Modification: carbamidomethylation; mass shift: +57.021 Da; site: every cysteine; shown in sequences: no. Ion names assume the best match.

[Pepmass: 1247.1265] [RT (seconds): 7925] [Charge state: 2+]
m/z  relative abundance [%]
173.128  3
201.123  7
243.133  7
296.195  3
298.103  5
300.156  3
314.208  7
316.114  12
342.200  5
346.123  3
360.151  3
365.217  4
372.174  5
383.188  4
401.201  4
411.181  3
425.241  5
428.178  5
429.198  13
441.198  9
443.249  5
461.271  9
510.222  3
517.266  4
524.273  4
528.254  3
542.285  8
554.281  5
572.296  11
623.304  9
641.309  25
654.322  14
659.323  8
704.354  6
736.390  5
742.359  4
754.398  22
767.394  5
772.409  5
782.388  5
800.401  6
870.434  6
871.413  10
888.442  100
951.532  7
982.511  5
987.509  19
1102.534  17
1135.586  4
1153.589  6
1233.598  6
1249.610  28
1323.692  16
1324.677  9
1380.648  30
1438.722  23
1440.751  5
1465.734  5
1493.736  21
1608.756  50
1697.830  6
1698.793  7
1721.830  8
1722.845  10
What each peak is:
461.271	y4
704.354	y6
888.442	y8
987.509	y9
1102.534	y10
1249.610	y11
1380.648	y12
1493.736	y13
1608.756	y14
1721.830	y15
201.123	b2
314.208	b3
443.249	b4
572.296	b5
659.323	b6
772.409	b7
870.434	y8-H2O
871.413	y8-NH3
296.195	b3-H2O
425.241	b4-H2O
554.281	b5-H2O
641.309	b6-H2O
754.398	b7-H2O
982.511	b9-H2O
173.128	a2
243.133	int(IE)
342.200	int(LID)
346.123	int(EES)
372.174	int(IEE)
428.178	int(PSNE)
1722.845	y15 isotope
Assignment: SIIEESLIDIMFDVPSNENVTK
Assignment confidence: very high
Calculated monoisotopic mass: 2492.2356 Da | Bonds covered: 15 of 21 | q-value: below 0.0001 | Protein match: ATP-dependent Clp protease ATP-binding subunit ClpX (clpX, P63789) | Position in protein: 368-389 | Observed mass: 2492.238 Da

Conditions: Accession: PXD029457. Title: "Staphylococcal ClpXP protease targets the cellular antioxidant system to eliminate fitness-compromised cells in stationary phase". In terms of species, the sample is from Staphylococcus aureus. Proteins were cut into peptides with trypsin. The instrument was Orbitrap Fusion Lumos.